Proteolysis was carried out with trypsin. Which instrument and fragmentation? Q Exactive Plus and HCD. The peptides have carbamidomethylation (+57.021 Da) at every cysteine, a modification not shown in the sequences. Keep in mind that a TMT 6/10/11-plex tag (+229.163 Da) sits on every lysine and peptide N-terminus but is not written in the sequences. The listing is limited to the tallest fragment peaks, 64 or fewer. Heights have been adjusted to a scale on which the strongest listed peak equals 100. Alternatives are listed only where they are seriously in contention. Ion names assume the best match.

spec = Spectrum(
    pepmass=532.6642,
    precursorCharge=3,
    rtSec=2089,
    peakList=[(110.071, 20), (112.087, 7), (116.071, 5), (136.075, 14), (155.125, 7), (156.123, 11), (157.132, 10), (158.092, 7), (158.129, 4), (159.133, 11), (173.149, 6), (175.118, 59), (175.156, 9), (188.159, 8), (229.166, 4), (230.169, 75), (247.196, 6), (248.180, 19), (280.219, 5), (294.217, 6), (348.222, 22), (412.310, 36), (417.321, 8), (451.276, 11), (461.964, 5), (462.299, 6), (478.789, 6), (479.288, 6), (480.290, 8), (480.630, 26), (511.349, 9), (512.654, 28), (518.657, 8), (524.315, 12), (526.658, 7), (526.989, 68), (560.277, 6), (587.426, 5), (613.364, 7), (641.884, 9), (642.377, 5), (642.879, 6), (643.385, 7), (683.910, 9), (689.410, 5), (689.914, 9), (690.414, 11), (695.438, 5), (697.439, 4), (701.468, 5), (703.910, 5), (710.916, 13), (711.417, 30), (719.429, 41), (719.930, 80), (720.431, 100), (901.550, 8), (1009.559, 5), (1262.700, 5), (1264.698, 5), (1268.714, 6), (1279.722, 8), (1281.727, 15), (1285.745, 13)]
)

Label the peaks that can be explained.
mz,ion
112.09,imm(R-NH3)
136.08,imm(Y)
158.09,y1-NH3
175.12,y1
230.17,tag ion
294.22,b1++
348.22,y3++
451.28,b4++
526.66,p-H2O+++
526.99,p-NH3+++
587.43,b1
695.44,y3
701.47,b2
901.55,b4
1009.56,y6

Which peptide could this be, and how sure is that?
KNAEYKR [90%]

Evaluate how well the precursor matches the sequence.
Taking 532.6661 as the calculated m/z, the error equals -3.5 ppm.

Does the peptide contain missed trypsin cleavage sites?
2 missed, following K1 and K6.

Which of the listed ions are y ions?
y1, y3 and y6.